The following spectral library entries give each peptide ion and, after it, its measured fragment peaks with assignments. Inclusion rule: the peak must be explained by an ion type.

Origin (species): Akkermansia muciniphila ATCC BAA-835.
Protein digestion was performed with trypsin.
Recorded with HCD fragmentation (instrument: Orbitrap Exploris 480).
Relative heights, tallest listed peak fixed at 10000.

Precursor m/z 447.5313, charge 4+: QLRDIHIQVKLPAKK
1) 101.07 Th / 787 (a1)
2) 110.07 Th / 2040 (immonium H)
3) 129.10 Th / 9888 (y1-18)
4) 130.09 Th / 1298 (y1-17)
5) 147.11 Th / 1752 (y1)
6) 169.10 Th / 605 (internal PA)
7) 200.14 Th / 936 (internal AK)
8) 222.15 Th / 2935 (y4(2+))
9) 228.17 Th / 552 (internal VK)
10) 242.15 Th / 483 (b2)
11) 251.15 Th / 997 (internal IH)
12) 275.21 Th / 1340 (y2)
13) 297.19 Th / 1401 (internal PAK)
14) 346.25 Th / 1049 (y3)
15) 373.21 Th / 358 (b6-18(2+))
16) 373.70 Th / 853 (b6-17(2+))
17) 379.21 Th / 562 (internal HIQ)
18) 382.21 Th / 2727 (b6(2+))
19) 387.92 Th / 499 (y10(3+))
20) 425.28 Th / 742 (y4-18)
21) 425.61 Th / 1379 (y11(3+))
22) 430.24 Th / 999 (b7-17(2+))
23) 438.76 Th / 10000 (b7(2+))
24) 443.03 Th / 1016 (prec-18(4+))
25) 443.30 Th / 8618 (y4)
26) 469.31 Th / 393 (internal IQVK)
27) 493.78 Th / 804 (b8-18(2+))
28) 494.27 Th / 1989 (b8-17(2+))
29) 496.25 Th / 1071 (b4-17)
30) 502.78 Th / 5571 (b8(2+))
31) 512.85 Th / 794 (y9(2+))
32) 513.28 Th / 4829 (b4)
33) 543.31 Th / 399 (b9-18(2+))
34) 543.81 Th / 1058 (b9-17(2+))
35) 547.67 Th / 428 (b14(3+))
36) 552.32 Th / 2209 (b9(2+))
37) 553.68 Th / 698 (y14(3+))
38) 556.38 Th / 1015 (y5)
39) 581.38 Th / 567 (y10(2+))
40) 607.85 Th / 1003 (b10-17(2+))
41) 616.37 Th / 1454 (b10(2+))
42) 626.36 Th / 1232 (b5)
43) 629.40 Th / 5820 (y11-17(2+))
44) 663.90 Th / 779 (b11-18(2+))
45) 664.40 Th / 1091 (b11-17(2+))
46) 672.91 Th / 874 (b11(2+))
47) 684.48 Th / 459 (y6)
48) 746.40 Th / 511 (b6-17)
49) 763.42 Th / 1367 (b6)
50) 876.51 Th / 955 (b7)
51) 1004.57 Th / 538 (b8)
52) 1103.64 Th / 443 (b9)
ID confidence: 0.99

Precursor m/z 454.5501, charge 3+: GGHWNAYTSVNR
1) 110.07 Th / 2733 (immonium H)
2) 136.08 Th / 9057 (immonium Y)
3) 159.09 Th / 959 (immonium W)
4) 175.12 Th / 3858 (y1)
5) 252.11 Th / 1064 (b3)
6) 272.14 Th / 1230 (y2-17)
7) 289.16 Th / 1484 (y2)
8) 388.23 Th / 2297 (y3)
9) 438.19 Th / 1539 (b4)
10) 475.26 Th / 6435 (y4)
11) 576.31 Th / 10000 (y5)
12) 623.27 Th / 4567 (b6)
13) 721.36 Th / 1021 (y6-18)
14) 739.37 Th / 1253 (y6)
ID confidence: 0.99